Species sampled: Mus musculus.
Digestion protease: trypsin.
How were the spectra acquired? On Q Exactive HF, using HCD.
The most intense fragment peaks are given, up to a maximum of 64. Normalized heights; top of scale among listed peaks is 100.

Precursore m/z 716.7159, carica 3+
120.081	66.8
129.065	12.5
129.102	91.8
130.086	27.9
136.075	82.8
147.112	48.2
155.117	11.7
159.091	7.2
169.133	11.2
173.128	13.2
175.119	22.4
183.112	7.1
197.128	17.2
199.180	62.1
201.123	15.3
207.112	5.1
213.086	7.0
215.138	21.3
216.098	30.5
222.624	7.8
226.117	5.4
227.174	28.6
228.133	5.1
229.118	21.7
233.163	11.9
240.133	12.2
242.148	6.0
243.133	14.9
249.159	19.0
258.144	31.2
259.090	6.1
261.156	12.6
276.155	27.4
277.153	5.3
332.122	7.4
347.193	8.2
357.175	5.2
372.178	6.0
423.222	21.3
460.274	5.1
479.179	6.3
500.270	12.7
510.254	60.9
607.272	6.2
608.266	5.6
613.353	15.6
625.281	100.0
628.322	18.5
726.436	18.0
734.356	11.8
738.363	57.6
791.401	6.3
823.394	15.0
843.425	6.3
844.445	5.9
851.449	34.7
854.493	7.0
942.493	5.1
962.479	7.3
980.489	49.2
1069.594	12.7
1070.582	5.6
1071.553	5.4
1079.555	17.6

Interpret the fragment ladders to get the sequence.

The precursor, m/z 716.7159 with charge state 3+, has neutral mass 2147.126 Da.

y ions in order from the C-terminus, measured from water plus a proton (19.018):
y1 147.112: +128.094 = K
y2 276.155: +129.043 = E
y3 423.222: +147.067 = F
y4 510.254: +87.032 = S
y5 625.281: +115.027 = a gap consistent with D
y6 738.363: +113.082 = L/I
y7 851.449: +113.086 = L/I
y8 980.489: +129.040 = E
y9 1079.555: +99.066 = V
Beyond the last y ion, up to the whole peptide (MH+): 1068.58 = a stretch of undetermined residues

b series read N-terminus first; origin at a proton (1.007):
b2 227.174: +226.167 = a gap consistent with L/I + L/I
b? 613.353: +386.179 = a stretch of undetermined residues
b? 726.436: +113.083 = L/I
b? 854.493: +128.057 = Q
b? 1069.594: +215.101 = a gap (could be N + T, or Q + S, in either order)

Together the steps give (226.167 Da)(386.179 Da)LQ(215.101 Da)VELL(115.027 Da)SFEK, with each open stretch written as its mass. I and L are not distinguished.

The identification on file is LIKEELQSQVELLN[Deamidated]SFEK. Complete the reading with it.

- LI: calculated 226.168, observed 226.167
- KEE: calculated 386.180, observed 386.179
- SQ: calculated 215.091, observed 215.101
- N[Deamidated]: calculated 115.027, observed 115.027
Calculated mass 2147.136 Da; observed 2147.126 Da.

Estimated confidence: confident
Assigned peaks: [(120.08, "imm. F"), (129.10, "y1-H2O"), (130.09, "y1-NH3"), (147.11, "y1"), (169.13, "b3-H2O 2+"), (199.18, "a2"), (201.12, "internal VE-CO"), (215.14, "internal EL-CO"), (216.10, "internal QS"), (227.17, "b2"), (228.13, "internal QV"), (229.12, "internal VE"), (242.15, "internal LQ"), (243.13, "internal EL"), (258.14, "y2-H2O"), (259.09, "internal EE"), (276.16, "y2"), (357.18, "internal QVE"), (423.22, "y3"), (479.18, "internal N[Deamidated]SFE"), (500.27, "internal IKEE"), (510.25, "y4"), (607.27, "y5-H2O"), (613.35, "b5"), (625.28, "y5"), (726.44, "b6"), (738.36, "y6"), (851.45, "y7"), (854.49, "b7"), (962.48, "y8-H2O"), (980.49, "y8"), (1069.59, "b9"), (1079.56, "y9")]